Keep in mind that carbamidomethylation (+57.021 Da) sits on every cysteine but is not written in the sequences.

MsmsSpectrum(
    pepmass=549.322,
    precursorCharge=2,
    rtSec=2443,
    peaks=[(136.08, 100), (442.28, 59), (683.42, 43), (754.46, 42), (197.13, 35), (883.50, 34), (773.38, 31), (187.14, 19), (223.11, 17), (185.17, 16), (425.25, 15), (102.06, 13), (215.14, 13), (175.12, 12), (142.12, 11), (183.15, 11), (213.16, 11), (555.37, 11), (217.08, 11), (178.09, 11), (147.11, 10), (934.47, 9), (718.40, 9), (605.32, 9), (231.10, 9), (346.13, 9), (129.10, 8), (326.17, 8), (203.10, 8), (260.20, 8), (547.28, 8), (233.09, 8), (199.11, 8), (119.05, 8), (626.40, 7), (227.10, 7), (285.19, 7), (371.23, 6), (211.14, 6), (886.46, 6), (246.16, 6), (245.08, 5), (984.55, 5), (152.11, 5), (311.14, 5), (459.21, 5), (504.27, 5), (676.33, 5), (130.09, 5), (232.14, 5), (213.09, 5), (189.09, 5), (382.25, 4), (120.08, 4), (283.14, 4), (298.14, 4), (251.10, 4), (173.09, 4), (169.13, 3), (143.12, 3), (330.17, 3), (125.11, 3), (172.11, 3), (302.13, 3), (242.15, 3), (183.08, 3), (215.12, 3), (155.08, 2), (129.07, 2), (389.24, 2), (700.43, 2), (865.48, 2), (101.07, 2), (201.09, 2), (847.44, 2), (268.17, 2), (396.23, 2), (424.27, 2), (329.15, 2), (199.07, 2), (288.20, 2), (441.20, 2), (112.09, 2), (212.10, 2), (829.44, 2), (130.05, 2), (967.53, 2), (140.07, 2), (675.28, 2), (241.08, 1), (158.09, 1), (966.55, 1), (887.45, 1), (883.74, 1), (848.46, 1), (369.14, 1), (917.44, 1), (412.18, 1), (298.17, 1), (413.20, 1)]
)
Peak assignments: y1+ +R 175.12; y2+ +G 232.14; y4+ +PI 442.28; y5+ +I 555.37; y6+ +A 626.40; y7+ +G 683.42; y8+ +A 754.46; y9+ +E 883.50; y10+ +T 984.55; b2+ +LT 215.14; y1-NH3+ 158.09; y2-NH3+ 215.12; y4-H2O+ 424.27; y4-NH3+ 425.25; y10-NH3+ 967.53; b2-H2O+ 197.13; b3-H2O+ 326.17; a2+ 187.14; internal GAI 242.15; internal PIG 268.17; internal TEA 302.13; internal EAGA 329.15; imm(E) 102.06; imm(R-NH3) 112.09
Best hit: LTEAGAIPIGR (99%)
Theoretical neutral mass: 1096.6241 Da; Intensity explained: 40%; Cleavages seen: 9 of 10; Protein: Glutamyl-tRNA(Gln) amidotransferase subunit A (gatA, A0AA87TEE6); Neutral mass: 1096.629 Da; Residues whose order the peaks leave open: P8-I9
Looks chimeric with: YSELTDELK (2+), giving y1+ 147.11; b2+ 251.10; y2+ 260.20; y3+ 389.24; y4+ 504.27; y5+ 605.32; y6+ 718.40; y7+ 847.44; y8+ 934.47

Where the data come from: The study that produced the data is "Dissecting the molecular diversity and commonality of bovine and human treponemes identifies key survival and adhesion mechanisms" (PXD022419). Recorded for this sample: organism: Treponema sp. T19; material: cell pellet. Proteins were subjected to digestion with trypsin. The mass spectrometer used for acquisition was Q Exactive.